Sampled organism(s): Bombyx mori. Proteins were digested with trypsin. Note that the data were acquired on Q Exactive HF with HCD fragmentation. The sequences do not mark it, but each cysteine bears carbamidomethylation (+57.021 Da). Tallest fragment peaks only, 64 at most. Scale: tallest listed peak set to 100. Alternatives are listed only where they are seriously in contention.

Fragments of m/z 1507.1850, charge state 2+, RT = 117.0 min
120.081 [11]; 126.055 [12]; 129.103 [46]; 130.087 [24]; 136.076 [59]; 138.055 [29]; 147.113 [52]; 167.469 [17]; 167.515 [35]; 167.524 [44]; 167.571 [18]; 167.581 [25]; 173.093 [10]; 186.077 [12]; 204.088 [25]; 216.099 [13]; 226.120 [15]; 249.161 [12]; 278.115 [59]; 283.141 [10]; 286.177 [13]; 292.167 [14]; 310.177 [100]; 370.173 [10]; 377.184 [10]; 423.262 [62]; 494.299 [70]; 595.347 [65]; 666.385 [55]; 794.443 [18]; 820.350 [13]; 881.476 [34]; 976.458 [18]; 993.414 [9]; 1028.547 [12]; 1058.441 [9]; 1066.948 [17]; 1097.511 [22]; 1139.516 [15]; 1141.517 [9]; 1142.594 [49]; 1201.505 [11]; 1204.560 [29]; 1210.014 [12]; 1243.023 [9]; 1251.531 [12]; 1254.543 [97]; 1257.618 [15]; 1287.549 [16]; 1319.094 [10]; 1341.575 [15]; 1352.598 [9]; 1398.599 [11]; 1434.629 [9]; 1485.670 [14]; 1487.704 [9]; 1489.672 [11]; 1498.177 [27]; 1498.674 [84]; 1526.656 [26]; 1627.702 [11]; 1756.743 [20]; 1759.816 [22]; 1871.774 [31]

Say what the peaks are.
147.113 [y1]; 310.177 [y2]; 423.262 [y3]; 494.299 [y4]; 595.347 [y5]; 666.385 [y6]; 794.443 [y7]; 881.476 [y8]; 1028.547 [y9]; 1142.594 [y10]; 1257.618 [y11]; 1487.704 [y13]; 1759.816 [y16]; 1097.511 [y19++]; 1204.560 [y21++]; 1319.094 [y24++]; 278.115 [b2]; 377.184 [b3]; 820.350 [b8]; 976.458 [b9]; 1139.516 [b10]; 1254.543 [b11]; 1341.575 [b12]; 1398.599 [b13]; 1526.656 [b14]; 1627.702 [b15]; 1756.743 [b16]; 1871.774 [b17]; 993.414 [b18++]; 1066.948 [b19++]; 1210.014 [b22++]; 1352.598 [b25++]; 129.103 [y1-H2O]; 130.087 [y1-NH3]; 292.167 [y2-H2O]; 1058.441 [b19-NH3++]; 1201.505 [b22-NH3++]; 1251.531 [b23-H2O++]; 1287.549 [b24-NH3++]; 1498.177 [p-H2O++]; 1498.674 [p-NH3++]; 173.093 [internal AT]; 216.099 [internal SQ]; 286.177 [internal TAL]; 120.081 [imm F]; 136.076 [imm Y]

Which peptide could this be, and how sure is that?
1. YNVGGDVDRYDSGQTEDNFSQATALYK - confident, 99%

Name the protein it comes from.
Catalase (CAT, Q68AP5), residues 422 to 448; the same sequence is also encoded elsewhere (other genes: 1).

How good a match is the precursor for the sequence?
Against the calculated m/z of 1507.1759, the error is +6.0 ppm.